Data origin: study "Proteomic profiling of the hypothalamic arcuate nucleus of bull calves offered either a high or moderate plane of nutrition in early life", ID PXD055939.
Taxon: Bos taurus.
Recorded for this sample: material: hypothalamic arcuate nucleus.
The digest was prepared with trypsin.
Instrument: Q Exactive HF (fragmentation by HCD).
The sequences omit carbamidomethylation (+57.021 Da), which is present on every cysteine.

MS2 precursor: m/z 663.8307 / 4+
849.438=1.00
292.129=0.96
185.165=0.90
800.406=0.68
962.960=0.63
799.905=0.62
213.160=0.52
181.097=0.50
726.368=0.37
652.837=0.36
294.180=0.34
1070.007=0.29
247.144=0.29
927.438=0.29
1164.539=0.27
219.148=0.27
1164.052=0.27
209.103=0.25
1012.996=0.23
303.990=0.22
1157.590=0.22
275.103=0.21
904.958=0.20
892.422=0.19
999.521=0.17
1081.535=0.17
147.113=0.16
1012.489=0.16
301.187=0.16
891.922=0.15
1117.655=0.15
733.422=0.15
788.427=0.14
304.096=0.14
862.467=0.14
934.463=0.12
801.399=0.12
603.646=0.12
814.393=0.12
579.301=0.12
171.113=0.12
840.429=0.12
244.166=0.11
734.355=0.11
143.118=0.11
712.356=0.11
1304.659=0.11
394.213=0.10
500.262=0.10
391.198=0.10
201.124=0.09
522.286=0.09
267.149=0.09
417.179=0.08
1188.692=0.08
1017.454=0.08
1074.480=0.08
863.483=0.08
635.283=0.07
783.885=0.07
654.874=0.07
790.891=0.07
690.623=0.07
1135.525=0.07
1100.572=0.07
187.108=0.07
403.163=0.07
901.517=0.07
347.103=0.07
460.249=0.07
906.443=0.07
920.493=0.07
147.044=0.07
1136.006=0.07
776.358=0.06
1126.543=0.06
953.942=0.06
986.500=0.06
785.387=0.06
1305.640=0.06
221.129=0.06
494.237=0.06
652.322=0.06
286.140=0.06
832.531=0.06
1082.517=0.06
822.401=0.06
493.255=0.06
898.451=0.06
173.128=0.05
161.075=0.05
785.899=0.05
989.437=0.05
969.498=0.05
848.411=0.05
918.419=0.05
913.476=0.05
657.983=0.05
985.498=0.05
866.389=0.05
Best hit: IVIGMDVAASEFYRDGKYDLDFK (near certain)
Modified residues: none
Theoretical neutral mass: 2651.2941 Da
Precursor error: -0.2 ppm
Explained intensity: 31%
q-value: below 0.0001
Protein: phosphopyruvate hydratase (ENO2, A6QR19)
Position in protein: 240-262
Species: Bos taurus
Observed mass: 2651.294 Da
Order not fixed by the main ion series: I1-V2, F12-D15, G16-D19, L20-D21
Peak labels:
y1 147.113
a2 185.165
b2 213.160
int. DVA 286.140
y2 294.180
int. GMD 304.096
y3-18 391.198
int. GMDV 403.163
int. IGMD 417.179
y8^2+ 493.255
y4 522.286
y20^3+ 776.358
y12^2+ 783.885
y13^2+ 848.411
y14^2+ 891.922
y14^2+ iso1 892.422
y15^2+ 927.438
y16-18^2+ 953.942
y16^2+ 962.960
y8 985.498
y8 iso1 986.500
y17^2+ 1012.489
y17^2+ iso1 1012.996
y18^2+ 1070.007
y9-18 1082.517
y19^2+ 1135.525
y20^2+ 1164.052
Further peaks fit a co-eluting peptide: YQVFFFGTHETAFLGPK (3+), giving y2 244.166, b2 292.129, y3 301.187, y7 733.422, y8 862.467, y9 999.521, y10 1100.572, y11 1157.590, y12 1304.659